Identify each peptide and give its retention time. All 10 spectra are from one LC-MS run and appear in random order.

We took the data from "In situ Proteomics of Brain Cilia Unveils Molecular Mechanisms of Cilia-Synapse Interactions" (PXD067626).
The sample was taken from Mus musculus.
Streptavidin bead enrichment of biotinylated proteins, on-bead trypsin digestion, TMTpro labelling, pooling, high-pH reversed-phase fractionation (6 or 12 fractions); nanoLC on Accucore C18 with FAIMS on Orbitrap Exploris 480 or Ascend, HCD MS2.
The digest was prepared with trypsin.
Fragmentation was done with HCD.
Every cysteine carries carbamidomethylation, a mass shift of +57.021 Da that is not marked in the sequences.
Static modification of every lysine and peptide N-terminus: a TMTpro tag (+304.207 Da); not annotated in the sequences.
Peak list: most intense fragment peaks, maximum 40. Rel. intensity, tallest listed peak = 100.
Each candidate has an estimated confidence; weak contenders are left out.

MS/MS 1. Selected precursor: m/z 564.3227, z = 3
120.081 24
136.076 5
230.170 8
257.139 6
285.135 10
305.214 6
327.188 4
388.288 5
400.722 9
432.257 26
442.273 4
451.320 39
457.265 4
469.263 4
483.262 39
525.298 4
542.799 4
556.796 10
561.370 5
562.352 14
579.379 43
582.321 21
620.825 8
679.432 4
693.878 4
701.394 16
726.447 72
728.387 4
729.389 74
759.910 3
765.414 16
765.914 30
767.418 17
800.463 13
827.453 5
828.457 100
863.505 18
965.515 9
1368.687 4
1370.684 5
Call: GYGFVHFQK (99%)
What each peak is:
- b5, 828.457
- b4, 729.389
- y3, 726.447
- y2, 579.379
- b6^2, 483.262
- y1, 451.320
- y4^2, 432.257
- imm(F), 120.081
- b3, 582.321
- y4, 863.505
- a4, 701.394
- y2-17, 562.352
- a5, 800.463
- internal-HF, 285.135
- b7^2, 556.796
- b6, 965.515
- b8^2, 620.825
- internal-HF-28, 257.139
- whole tag, 305.214
- y2-18, 561.370
- imm(Y), 136.076
- b2, 525.298
Recorded at 57.5 min

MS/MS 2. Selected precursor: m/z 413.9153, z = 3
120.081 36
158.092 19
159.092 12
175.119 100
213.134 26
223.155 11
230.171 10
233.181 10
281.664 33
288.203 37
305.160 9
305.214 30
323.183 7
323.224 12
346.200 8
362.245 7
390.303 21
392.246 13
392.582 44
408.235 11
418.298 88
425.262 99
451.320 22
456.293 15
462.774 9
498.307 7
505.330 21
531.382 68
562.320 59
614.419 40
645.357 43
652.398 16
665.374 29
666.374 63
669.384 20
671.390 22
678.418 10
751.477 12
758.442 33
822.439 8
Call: LLM[Oxidation]HHIR (99%)
What each peak is:
- y1, 175.119
- y3, 425.262
- b1, 418.298
- b2, 531.382
- y4, 562.320
- precursor-64^3, 392.582
- y5-64, 645.357
- b3-64, 614.419
- y2, 288.203
- y4^2, 281.664
- y6-64, 758.442
- whole tag, 305.214
- y3^2, 213.134
- a1, 390.303
- y1-17, 158.092
- b4-64, 751.477
- b3, 678.418
- y6, 822.439
Recorded at 31.6 min

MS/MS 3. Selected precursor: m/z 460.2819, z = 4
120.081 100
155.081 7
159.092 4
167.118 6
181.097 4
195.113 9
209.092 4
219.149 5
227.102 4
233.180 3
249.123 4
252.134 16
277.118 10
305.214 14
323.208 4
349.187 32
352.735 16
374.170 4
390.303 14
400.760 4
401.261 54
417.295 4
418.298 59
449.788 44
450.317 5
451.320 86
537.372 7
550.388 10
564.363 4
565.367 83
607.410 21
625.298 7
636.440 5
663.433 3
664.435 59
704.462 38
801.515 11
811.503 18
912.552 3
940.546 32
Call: IFVFEPPPGVK (99%)
What each peak is:
- imm(F), 120.081
- y1, 451.320
- b2, 565.367
- b1, 418.298
- b3, 664.435
- y5^2, 401.261
- y6^2, 449.788
- y4, 704.462
- internal-PPPG, 349.187
- b5, 940.546
- y3, 607.410
- b4, 811.503
- y4^2, 352.735
- internal-PPG, 252.134
- whole tag, 305.214
- a1, 390.303
- y5, 801.515
- internal-FE, 277.118
- y2, 550.388
- internal-PP, 195.113
- internal-PG, 155.081
- a2, 537.372
- internal-PP-28, 167.118
- a3, 636.440
- internal-FE-28, 249.123
- internal-FEP, 374.170
- internal-EP, 227.102
- internal-EP-18, 209.092
- a5, 912.552
Recorded at 78.4 min

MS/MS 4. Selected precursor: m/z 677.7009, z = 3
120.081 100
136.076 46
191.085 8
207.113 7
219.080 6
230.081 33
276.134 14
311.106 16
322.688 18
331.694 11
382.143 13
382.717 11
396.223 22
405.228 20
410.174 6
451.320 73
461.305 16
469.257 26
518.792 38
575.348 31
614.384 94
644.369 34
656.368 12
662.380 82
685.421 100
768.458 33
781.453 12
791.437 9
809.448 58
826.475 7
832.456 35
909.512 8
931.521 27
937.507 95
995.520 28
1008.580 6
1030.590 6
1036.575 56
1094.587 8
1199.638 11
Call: GVNSFQVYM[Oxidation]AYK (99%)
What each peak is:
- imm(F), 120.081
- y3, 685.421
- b6, 937.507
- y2, 614.384
- b4, 662.380
- y1, 451.320
- b5, 809.448
- b7, 1036.575
- imm(Y), 136.076
- y4, 832.456
- b4-18, 644.369
- y4-64, 768.458
- b3, 575.348
- y5, 995.520
- y5-64, 931.521
- b2, 461.305
- internal-YM[Oxidation], 311.106
- internal-FQ, 276.134
- internal-YM[Oxidation]A, 382.143
- a5, 781.453
- precursor-64^3, 656.368
- b8, 1199.638
- b5-18, 791.437
- a6, 909.512
- internal-M[Oxidation]A-28, 191.085
- y6, 1094.587
- y6-64, 1030.590
- a7, 1008.580
- internal-M[Oxidation]A, 219.080
- internal-VYM[Oxidation], 410.174
Recorded at 63.4 min

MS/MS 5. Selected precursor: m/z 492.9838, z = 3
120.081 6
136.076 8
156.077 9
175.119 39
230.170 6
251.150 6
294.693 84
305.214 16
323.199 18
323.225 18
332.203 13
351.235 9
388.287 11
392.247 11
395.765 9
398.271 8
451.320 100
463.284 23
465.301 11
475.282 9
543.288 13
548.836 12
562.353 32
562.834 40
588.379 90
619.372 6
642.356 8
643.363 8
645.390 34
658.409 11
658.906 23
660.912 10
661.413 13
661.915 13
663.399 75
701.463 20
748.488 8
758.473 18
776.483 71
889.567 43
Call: GTVTLLHK (99%)
What each peak is:
- y1, 451.320
- y2, 588.379
- y2^2, 294.693
- b4, 663.399
- b5, 776.483
- b6, 889.567
- b4-18, 645.390
- b3, 562.353
- b2, 463.284
- y3, 701.463
- b5-18, 758.473
- whole tag, 305.214
- y3^2, 351.235
- a5, 748.488
- internal-LH, 251.150
Recorded at 40.5 min

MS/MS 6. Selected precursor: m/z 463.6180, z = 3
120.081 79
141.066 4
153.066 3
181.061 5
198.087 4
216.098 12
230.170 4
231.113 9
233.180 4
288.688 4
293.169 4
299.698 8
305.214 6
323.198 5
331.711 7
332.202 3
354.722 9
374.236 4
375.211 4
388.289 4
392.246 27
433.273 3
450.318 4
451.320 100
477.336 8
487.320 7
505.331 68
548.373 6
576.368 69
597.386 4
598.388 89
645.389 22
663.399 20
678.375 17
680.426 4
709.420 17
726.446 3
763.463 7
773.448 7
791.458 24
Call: SLASQFK (95%)
What each peak is:
- y1, 451.320
- y2, 598.388
- imm(F), 120.081
- b3, 576.368
- b2, 505.331
- b1, 392.246
- b5, 791.458
- b4-18, 645.389
- b4, 663.399
- y3-17, 709.420
- internal-SQ, 216.098
- y2^2, 299.698
- a2, 477.336
- a5, 763.463
- b5-18, 773.448
- b2-18, 487.320
- whole tag, 305.214
- a3, 548.373
- internal-SQ-18, 198.087
- y3, 726.446
Recorded at 45.8 min

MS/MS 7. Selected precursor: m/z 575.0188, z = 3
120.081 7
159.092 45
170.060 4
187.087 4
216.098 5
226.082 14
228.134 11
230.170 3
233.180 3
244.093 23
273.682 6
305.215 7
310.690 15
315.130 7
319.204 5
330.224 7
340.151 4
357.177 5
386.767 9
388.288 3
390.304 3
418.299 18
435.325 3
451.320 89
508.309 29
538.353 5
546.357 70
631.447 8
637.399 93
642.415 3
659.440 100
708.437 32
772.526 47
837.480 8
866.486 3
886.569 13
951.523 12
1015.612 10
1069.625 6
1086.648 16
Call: LQILNEAWK (99%)
What each peak is:
- b3, 659.440
- y2, 637.399
- y1, 451.320
- b2, 546.357
- b4, 772.526
- imm(W), 159.092
- y3, 708.437
- internal-NE, 244.093
- b1, 418.299
- b7, 1086.648
- y2-17^2, 310.690
- internal-NE-18, 226.082
- b5, 886.569
- y5, 951.523
- internal-LN, 228.134
- b6, 1015.612
- a3, 631.447
- y4, 837.480
- internal-NEA, 315.130
- whole tag, 305.215
- b7-17, 1069.625
- internal-LNE, 357.177
- y2^2, 319.204
- internal-NE-28, 216.098
- b3-17, 642.415
- a1, 390.304
Recorded at 75.9 min

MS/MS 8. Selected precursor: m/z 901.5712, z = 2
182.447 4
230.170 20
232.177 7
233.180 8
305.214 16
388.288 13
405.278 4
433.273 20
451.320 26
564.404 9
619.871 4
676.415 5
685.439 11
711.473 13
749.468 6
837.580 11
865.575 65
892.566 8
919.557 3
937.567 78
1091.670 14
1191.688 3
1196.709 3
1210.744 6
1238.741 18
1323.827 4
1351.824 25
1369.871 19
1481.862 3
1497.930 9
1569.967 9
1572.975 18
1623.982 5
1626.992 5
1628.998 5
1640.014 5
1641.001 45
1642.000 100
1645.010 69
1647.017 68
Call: QKPEFLK (98%)
What each peak is:
- y5, 937.567
- b2, 865.575
- y1, 451.320
- b6, 1351.824
- b1, 433.273
- y6, 1369.871
- b5, 1238.741
- whole tag, 305.214
- b4, 1091.670
- y3, 711.473
- a2, 837.580
- y6^2, 685.439
- y2, 564.404
- precursor-18^2, 892.566
- a5, 1210.744
- b6^2, 676.415
- a6, 1323.827
- b5^2, 619.871
- a1, 405.278
- y5-18, 919.557
Recorded at 51.8 min

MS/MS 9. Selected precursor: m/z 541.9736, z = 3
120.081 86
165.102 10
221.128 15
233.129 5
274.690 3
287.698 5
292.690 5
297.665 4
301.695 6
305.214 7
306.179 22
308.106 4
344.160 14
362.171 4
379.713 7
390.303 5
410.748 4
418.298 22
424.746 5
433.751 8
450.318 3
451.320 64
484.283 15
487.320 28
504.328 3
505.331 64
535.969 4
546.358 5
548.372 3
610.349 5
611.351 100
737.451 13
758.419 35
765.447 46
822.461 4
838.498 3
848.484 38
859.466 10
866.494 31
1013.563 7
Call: ISPYTFCK (99%)
What each peak is:
- y2, 611.351
- imm(F), 120.081
- y1, 451.320
- b2, 505.331
- b4, 765.447
- b5-18, 848.484
- y3, 758.419
- b5, 866.494
- b2-18, 487.320
- b1, 418.298
- y2^2, 306.179
- internal-PYT-18, 344.160
- a4, 737.451
- y4, 859.466
- b6, 1013.563
- whole tag, 305.214
- y3^2, 379.713
- a1, 390.303
- y2-17^2, 297.665
- internal-PYT, 362.171
- internal-FC, 308.106
- precursor-18^3, 535.969
- a5, 838.498
Recorded at 62.4 min

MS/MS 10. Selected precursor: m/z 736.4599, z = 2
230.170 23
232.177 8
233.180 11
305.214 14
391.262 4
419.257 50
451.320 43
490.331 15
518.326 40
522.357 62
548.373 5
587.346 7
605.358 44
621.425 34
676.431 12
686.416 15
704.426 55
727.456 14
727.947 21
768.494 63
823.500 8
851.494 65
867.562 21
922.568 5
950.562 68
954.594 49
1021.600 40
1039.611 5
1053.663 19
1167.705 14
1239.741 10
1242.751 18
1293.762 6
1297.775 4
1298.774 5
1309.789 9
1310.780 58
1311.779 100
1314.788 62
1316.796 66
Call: NVSVFVAK (99%)
What each peak is:
- b6, 950.562
- b5, 851.494
- y4, 768.494
- y2, 522.357
- b4, 704.426
- b1, 419.257
- y6, 954.594
- b3, 605.358
- y1, 451.320
- b7, 1021.600
- b2, 518.326
- y3, 621.425
- precursor-17^2, 727.947
- y5, 867.562
- y7, 1053.663
- b4-18, 686.416
- a2, 490.331
- whole tag, 305.214
- precursor-18^2, 727.456
- a4, 676.431
- a5, 823.500
- b3-18, 587.346
- a6, 922.568
- a1, 391.262
Recorded at 58.6 min